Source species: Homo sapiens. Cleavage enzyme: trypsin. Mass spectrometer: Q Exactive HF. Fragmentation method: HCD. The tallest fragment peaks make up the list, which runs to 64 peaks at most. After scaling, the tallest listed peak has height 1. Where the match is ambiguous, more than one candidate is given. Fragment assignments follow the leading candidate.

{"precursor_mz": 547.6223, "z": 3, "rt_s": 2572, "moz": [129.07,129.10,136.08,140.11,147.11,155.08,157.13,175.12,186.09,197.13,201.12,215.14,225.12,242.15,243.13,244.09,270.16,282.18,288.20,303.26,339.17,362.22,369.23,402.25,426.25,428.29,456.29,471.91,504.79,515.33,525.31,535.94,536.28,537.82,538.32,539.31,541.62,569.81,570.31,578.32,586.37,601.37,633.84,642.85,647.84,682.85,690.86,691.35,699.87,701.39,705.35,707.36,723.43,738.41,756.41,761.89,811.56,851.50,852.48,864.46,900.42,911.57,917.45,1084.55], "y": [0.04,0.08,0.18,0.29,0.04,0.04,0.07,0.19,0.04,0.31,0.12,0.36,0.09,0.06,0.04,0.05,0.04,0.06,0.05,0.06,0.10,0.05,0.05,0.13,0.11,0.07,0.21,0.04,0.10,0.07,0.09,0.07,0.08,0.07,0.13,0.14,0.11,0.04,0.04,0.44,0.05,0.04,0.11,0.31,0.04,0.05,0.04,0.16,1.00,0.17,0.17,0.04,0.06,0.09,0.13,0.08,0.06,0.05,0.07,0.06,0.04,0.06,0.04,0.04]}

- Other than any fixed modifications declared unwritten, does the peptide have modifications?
  Yes. Present: propionylation on K8.

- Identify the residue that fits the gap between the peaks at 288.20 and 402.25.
  The separation is 114.05, consistent with asparagine (N) at residue mass 114.04.

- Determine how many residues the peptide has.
  Peptide length = 12 residues.

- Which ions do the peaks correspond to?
  175.12 y1 +R; 288.20 y2 +I; 402.25 y3 +N; 539.31 y4 +H; 270.16 y4(2+); 723.43 y5 +K(+56.03); 362.22 y5(2+); 504.79 y7(2+) +RE; 578.32 y8(2+) +F; 642.85 y9(2+) +E; 699.87 y10(2+) +N; 756.41 y11(2+) +L; 243.13 b2 +EL; 569.81 y8-17(2+); 633.84 y9-18(2+); 690.86 y10-18(2+); 691.35 y10-17(2+); 225.12 b2-18; 339.17 b3-18; 900.42 b7-18; 1084.55 b8-18; 215.14 a2; 541.62 prec-18(3+); 244.09 internal NE

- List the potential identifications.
  ELNEFREK(+56.03)HNIR
Confidence: high
Other possibilities: none

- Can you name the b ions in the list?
  b2.